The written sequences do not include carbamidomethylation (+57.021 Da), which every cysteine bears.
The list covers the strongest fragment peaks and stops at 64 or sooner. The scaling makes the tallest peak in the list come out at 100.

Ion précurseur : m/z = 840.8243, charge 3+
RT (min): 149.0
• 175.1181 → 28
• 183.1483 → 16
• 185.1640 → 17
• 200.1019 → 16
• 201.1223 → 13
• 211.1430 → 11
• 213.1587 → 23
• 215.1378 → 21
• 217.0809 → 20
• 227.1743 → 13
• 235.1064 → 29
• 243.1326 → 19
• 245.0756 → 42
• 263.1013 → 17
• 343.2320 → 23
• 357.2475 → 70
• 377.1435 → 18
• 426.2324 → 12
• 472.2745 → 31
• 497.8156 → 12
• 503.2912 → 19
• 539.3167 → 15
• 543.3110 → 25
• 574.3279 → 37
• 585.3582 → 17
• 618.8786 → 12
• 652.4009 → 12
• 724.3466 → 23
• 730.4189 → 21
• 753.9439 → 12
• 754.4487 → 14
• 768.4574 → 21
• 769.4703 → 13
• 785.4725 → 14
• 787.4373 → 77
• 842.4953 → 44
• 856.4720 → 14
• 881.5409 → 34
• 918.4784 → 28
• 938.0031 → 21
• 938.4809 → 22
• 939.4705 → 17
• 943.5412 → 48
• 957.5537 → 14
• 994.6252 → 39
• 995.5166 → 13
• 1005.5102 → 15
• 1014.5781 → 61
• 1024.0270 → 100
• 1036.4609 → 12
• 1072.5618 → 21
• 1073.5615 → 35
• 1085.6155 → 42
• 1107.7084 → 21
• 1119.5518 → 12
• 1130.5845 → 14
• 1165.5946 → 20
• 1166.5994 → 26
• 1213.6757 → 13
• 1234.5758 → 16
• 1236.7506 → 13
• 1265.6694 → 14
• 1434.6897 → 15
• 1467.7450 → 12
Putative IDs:
1) KITPGTGIILLEAQAATGSILDPIK (confidence 99%)
Modified residues: none | Chemical formula: C114H198N28O35 | Calculated monoisotopic mass: 2519.4574 Da | Error: -2.5 ppm | Matched intensity: 38% | Backbone bonds with an ion: 15 of 24 | Precursor neutral mass: 2519.451 Da | Order taken from the database: K1-T3, P4-I8, S19-I20, P23-K25
Fragment assignments: {"b3": 343.2320, "y3": 357.2475, "internal PGTGI": 426.2324, "y4": 472.2745, "b10^2+": 497.8156, "internal PGTGII": 539.3167, "y11^2+": 543.3110, "y5": 585.3582, "b12^2+": 618.8786, "b15^2+": 753.9439, "b15^2+ isotope": 754.4487, "b8": 768.4574, "y7": 785.4725, "y8": 842.4953, "b9": 881.5409, "y9": 943.5412, "b10": 994.6252, "y10": 1014.5781, "y11": 1085.6155, "b11": 1107.7084, "y12": 1213.6757, "b12": 1236.7506}
Likely also present: DELGASAILTISLDNSMGGVATQVR, 3+, precursor 840.10. Ions: y1 175.1181, b2 245.0756, y4 503.2912, y5 574.3279, y7 730.4189, y8 787.4373, y9 918.4784, y10 1005.5102, y11 1119.5518, y12 1234.5758, y14 1434.6897

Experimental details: The specimen is from Sparus aurata. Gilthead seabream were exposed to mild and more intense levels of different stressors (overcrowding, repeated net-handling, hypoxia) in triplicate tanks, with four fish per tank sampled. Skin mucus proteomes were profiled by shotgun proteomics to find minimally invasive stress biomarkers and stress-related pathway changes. Experimental condition: material: skin mucus; treatment: hypoxia. The proteins were cleaved with trypsin. These spectra were measured on Q Exactive.